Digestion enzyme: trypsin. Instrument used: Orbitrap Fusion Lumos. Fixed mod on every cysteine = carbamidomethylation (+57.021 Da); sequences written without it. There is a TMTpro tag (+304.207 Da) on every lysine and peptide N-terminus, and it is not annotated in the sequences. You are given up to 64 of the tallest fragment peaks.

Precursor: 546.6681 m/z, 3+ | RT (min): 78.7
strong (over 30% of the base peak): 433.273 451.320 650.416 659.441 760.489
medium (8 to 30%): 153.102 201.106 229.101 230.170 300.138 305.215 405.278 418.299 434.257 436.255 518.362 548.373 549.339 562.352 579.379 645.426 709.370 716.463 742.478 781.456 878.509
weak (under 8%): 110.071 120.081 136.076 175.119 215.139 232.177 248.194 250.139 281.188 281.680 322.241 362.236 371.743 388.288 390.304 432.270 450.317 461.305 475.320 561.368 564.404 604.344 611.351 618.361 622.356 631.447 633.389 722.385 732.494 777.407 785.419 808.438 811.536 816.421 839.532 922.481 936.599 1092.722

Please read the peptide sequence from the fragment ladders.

Precursor neutral mass is 1636.982 Da (m/z 546.6681, charge state 3+).

The y series goes from the C-terminus, and its starting value is water plus a proton (19.018):
y1 451.320: +432.302 = K(+304.21)
y2 579.379: +128.059 = Q
y3 650.416: +71.037 = A
y4 781.456: +131.040 = M
y5 878.509: +97.053 = P
What remains between the final y ion and the whole peptide (MH+)? 759.48 = a stretch that the mass alone does not identify

b ions: N-terminus first, starting mass one proton (1.007):
b1 433.273: +432.266 = Q with the terminal +304.21
b3 659.441: +226.168 = perhaps L/I + L/I
b4 760.489: +101.048 = T

The steps fix Q(226.168 Da)TPMAQK, where a mass stands for residues that they leave open.

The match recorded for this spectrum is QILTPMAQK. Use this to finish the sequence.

IL accounts for the 226.168 gap (calc. 226.168).
Whole peptide: calculated 1636.983 Da, measured 1636.982.

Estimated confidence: secure, 99%
Fragment matches:
* 451.320 = y1
* 579.379 = y2
* 650.416 = y3
* 781.456 = y4
* 878.509 = y5
* 433.273 = b1
* 659.441 = b3
* 760.489 = b4
* 561.368 = y2-H2O
* 562.352 = y2-NH3
* 281.680 = y2-NH3(2+)
* 633.389 = y3-NH3
* 742.478 = b4-H2O
* 839.532 = b5-H2O
* 405.278 = a1
* 518.362 = a2
* 631.447 = a3
* 732.494 = a4
* 201.106 = internal-PM-CO
* 215.139 = internal-LT
* 229.101 = internal-PM
* 300.138 = internal-PMA
* 305.215 = cleaved tag
Likely also present: MLCVNAPPK [z=3] - y2 548.373, b2 549.339, y3 645.426, b3 709.370, y4 716.463, b4 808.438, b5 922.481